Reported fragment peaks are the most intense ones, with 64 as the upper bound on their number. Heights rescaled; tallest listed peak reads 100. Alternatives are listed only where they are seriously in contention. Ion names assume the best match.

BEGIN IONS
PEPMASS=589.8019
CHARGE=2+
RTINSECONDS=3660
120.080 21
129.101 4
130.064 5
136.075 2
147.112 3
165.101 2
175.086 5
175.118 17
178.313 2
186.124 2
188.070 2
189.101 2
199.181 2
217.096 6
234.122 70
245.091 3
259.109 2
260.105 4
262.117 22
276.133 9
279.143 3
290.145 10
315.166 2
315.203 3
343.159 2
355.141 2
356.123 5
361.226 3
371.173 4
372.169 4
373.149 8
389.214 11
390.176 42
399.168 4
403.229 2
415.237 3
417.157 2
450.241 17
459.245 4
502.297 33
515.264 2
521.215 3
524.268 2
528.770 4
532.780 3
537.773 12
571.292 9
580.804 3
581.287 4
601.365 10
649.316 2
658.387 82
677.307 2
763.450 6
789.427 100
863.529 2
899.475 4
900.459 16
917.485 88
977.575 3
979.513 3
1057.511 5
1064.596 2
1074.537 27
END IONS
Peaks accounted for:
120.080,F immonium
175.118,y1
234.122,a2
245.091,b2-NH3
260.105,internal QM
262.117,b2
276.133,internal FQ
290.145,y2
372.169,b3-H2O
373.149,b3-NH3
389.214,y3
390.176,b3
450.241,y8-H2O++
459.245,y8++
502.297,y4
521.215,b4
524.268,y9-NH3++
532.780,y9++
581.287,parent-NH3++
601.365,y5
658.387,y6
677.307,b6
789.427,y7
899.475,y8-H2O
900.459,y8-NH3
917.485,y8
Proposed sequence: NFQMGVLVDR
Chance of being right: 99%
Formula: C51H83N15O15S
Precursor error: -1.8 ppm
Share of listed intensity explained: 79%
Bond coverage: 9 of 9
Measured neutral mass: 1177.589 Da
Specificity: one end was not made by the enzyme
Order not fixed by the main ion series: none

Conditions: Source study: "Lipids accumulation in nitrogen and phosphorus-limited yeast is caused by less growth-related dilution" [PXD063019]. Organisms in this study: Yarrowia lipolytica and Rhodotorula toruloides. The sample: strain: IFO0880; material: cells; method: label-free data-dependent acquisition, Orbitrap Fusion Lumos. Protease for the digest: trypsin. Fragmentation = HCD.